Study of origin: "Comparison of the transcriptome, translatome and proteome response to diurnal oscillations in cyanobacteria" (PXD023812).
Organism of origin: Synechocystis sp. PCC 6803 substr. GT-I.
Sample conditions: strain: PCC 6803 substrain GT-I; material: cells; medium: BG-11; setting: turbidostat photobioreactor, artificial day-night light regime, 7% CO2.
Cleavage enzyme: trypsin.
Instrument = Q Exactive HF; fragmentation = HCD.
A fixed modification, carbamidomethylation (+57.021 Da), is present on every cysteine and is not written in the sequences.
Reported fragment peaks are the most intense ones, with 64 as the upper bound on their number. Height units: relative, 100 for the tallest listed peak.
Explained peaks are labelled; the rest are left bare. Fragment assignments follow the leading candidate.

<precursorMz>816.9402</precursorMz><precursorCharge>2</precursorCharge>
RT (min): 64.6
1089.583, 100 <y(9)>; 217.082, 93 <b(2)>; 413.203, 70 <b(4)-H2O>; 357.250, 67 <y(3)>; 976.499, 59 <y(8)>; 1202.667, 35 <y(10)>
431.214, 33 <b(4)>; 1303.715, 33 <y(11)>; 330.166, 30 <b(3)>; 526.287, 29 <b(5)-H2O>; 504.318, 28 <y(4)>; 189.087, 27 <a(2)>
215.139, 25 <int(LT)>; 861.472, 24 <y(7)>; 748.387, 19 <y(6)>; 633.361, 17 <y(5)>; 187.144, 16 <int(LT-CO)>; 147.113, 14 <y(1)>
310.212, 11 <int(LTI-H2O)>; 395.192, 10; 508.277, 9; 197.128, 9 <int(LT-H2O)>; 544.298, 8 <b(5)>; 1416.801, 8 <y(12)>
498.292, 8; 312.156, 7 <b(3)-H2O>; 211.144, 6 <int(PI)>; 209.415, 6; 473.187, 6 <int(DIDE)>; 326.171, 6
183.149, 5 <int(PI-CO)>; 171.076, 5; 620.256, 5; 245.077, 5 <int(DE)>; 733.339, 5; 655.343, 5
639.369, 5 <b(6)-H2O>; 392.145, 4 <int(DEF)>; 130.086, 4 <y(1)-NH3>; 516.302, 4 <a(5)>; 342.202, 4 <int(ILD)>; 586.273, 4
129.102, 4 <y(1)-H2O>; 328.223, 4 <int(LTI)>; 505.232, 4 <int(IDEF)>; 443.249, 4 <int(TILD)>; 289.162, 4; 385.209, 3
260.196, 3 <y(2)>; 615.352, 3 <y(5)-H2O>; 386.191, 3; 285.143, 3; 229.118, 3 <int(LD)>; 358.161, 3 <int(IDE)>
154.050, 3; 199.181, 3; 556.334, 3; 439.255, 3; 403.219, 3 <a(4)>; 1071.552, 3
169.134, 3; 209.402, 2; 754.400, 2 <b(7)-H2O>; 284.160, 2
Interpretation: SELTILDIDEFPIK (firm)
PTMs: none | Chemical formula: C75H121N15O25 | Mass error: +0.0 ppm | Share of listed intensity explained: 90% | Cleavages seen: 12 of 13 | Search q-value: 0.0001 | Protein's organism: Synechocystis sp. | Measured neutral mass: 1631.866 Da | Stretches of unproven order: S1-E2